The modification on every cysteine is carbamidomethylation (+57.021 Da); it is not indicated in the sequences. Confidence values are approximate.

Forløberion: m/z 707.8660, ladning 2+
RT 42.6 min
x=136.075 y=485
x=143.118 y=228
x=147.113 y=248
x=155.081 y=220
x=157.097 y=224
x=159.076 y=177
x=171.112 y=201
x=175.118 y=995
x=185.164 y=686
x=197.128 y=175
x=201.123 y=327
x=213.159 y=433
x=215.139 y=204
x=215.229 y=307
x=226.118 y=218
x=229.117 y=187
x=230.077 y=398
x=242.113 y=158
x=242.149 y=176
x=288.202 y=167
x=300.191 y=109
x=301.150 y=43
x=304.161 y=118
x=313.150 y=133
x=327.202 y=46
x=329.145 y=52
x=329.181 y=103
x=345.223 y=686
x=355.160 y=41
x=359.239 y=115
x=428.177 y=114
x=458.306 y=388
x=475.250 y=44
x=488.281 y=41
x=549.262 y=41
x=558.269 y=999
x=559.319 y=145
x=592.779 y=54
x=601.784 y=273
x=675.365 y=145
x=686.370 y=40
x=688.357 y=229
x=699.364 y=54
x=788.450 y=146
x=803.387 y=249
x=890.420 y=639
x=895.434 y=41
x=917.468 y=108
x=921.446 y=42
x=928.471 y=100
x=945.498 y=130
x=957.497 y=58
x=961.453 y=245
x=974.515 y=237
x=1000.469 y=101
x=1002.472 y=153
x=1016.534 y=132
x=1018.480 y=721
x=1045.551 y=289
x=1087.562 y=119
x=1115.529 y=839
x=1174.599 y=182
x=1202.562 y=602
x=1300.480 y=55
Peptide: VISPGASDEAEALR
ID confidence: 99%
Modified residues: none | Formula: C59H99N17O23 | Bonds covered: 12 of 13 | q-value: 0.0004 | Observed mass: 1413.717 Da | Order taken from the database: V1-I2
Fragment assignments: y11²⁺ = 558.269, y1 = 175.118, y11 = 1115.529, y10 = 1018.480, a2 = 185.164, y8 = 890.420, y12 = 1202.562, b2 = 213.159, IS internal = 201.123, y12²⁺ = 601.784, y7 = 803.387, y9 = 961.453, y6 = 688.357, PG internal = 155.081, PGA internal = 226.118, AS internal = 159.076, y2 = 288.202, SPG internal = 242.113, y5 = 559.319, SPGA internal = 313.150, y3 = 359.239, PGASD internal = 428.177, b3 = 300.191, y10-H2O = 1000.469, y12-H2O²⁺ = 592.779, y4 = 488.281, y11-H2O²⁺ = 549.262

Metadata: Conditions of this sample: organism: Homo sapiens (ancient); material: dental calculus; extract: demineralized, SP3 protein extraction. Enzymatic digestion was performed using trypsin. Spectrometer: Q Exactive.